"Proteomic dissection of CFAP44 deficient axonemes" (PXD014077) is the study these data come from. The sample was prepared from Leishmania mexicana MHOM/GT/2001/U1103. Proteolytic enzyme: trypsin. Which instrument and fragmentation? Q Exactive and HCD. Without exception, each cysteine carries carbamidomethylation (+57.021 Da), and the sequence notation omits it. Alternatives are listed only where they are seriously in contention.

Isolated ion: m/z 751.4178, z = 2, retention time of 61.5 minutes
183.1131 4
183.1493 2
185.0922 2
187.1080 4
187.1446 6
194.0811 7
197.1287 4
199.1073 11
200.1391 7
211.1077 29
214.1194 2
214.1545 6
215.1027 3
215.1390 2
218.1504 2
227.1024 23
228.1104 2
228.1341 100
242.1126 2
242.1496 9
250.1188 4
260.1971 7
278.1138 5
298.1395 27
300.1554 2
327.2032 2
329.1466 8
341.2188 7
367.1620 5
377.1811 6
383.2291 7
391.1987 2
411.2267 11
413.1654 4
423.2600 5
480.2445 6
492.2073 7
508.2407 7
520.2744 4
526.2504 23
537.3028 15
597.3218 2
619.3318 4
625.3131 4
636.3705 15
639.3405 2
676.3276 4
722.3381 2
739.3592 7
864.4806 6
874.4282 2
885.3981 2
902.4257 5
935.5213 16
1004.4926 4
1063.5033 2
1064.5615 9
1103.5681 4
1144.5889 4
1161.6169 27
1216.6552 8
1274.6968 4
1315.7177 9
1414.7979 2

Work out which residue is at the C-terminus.
K, lysine.

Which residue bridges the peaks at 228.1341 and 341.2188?
The two peaks differ by 113.0847; this matches leucine or isoleucine (L/I), residue mass 113.0841.

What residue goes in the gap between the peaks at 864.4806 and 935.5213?
Observed difference: 71.0407. Matching residue: alanine (A). Residue mass: 71.0371.

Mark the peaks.
228.1341 [b(2)], 211.1077 [b(2)-NH3], 1161.6169 [y(10)], 298.1395 [int. PEA], 227.1024 [int. PE], 526.2504 [int. PEAID], 935.5213 [y(8)], 537.3028 [y(4)], 636.3705 [y(5)], 199.1073 [int. PE-CO], 411.2267 [int. LPEA], 1064.5615 [y(9)], 242.1496 [int. QL], 329.1466 [int. DVN], 341.2188 [b(3)], 200.1391 [a(2)], 260.1971 [y(2)], 492.2073 [int. DVNY], 377.1811 [int. VNY], 864.4806 [y(7)], 214.1545 [int. QL-CO], 423.2600 [y(3)], 278.1138 [int. NY], 1274.6968 [y(11)], 250.1188 [int. NY-CO], 520.2744 [y(4)-NH3], 187.1080 [int. DV-CO], 1144.5889 [y(10)-NH3], 215.1027 [int. DV], 300.1554 [int. AID], 391.1987 [int. NYL], 214.1194 [int. VN]

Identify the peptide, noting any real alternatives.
{"VQLPEAIDVNYLK": 0.99}

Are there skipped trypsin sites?
No site was missed.

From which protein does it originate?
Uncharacterized protein (LMXM_29_2100, E9B0Y3), residues 618 to 630.